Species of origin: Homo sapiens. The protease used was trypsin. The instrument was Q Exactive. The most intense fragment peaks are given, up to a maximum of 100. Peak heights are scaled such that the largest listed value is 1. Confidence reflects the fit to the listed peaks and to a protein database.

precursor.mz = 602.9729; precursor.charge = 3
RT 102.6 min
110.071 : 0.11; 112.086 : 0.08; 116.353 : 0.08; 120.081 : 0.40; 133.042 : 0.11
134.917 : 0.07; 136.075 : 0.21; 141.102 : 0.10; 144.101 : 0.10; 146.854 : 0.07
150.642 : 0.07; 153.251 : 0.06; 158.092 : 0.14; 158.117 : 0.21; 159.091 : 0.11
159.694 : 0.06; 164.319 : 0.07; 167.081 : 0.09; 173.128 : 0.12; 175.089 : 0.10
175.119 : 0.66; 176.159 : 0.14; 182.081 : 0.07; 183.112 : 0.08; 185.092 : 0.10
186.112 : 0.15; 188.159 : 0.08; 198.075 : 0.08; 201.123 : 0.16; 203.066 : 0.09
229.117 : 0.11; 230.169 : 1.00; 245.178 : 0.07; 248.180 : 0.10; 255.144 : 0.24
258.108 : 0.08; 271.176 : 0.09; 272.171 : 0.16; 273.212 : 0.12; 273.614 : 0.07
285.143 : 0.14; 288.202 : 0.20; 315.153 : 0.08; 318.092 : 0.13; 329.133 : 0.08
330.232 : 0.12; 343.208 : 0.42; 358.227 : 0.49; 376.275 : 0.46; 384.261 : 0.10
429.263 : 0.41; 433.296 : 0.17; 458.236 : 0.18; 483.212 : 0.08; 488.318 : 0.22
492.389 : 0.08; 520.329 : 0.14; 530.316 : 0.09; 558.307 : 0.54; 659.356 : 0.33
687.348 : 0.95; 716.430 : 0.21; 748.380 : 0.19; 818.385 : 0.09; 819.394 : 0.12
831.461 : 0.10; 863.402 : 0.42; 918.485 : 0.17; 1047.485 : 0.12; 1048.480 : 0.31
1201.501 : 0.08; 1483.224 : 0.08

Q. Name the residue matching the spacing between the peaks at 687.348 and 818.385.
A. Spacing 131.037 -> methionine (M), residue mass 131.040.

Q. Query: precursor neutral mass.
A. In daltons, 1805.897, from (m/z − 1.00728) × 3.

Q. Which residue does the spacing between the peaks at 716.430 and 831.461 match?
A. Observed 115.031, residue mass 115.027, matched to aspartate (D).

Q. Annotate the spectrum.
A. immonium R-NH3 at 112.086; y1-NH3 at 158.092; y1 at 175.119; intact tag at 230.169; y2-NH3 at 271.176; y2 at 288.202; internal SDD at 318.092; a1 at 330.232; b1 at 358.227; y3-NH3 at 384.261; b2 at 429.263; y4 at 488.318; a3 at 530.316; b3 at 558.307; a4 at 659.356; b4 at 687.348; y6 at 716.430; b5 at 818.385; y7 at 831.461; y8 at 918.485

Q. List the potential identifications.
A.
1) (tmt)-QAEEMASDDLSLIR (confidence 0.99)

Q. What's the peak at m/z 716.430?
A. m/z 716.430 is labelled y6, which refers to the last 6 residues (DLSLIR), charge 1+.

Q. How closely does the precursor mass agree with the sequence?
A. The m/z calculates to 602.9750, so the error is -3.5 ppm.

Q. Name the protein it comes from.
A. Baculoviral IAP repeat-containing protein 2 (BIRC2, Q13490), residues 449 to 462.

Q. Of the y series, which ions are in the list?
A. y1, y2, y4, y6, y7 and y8.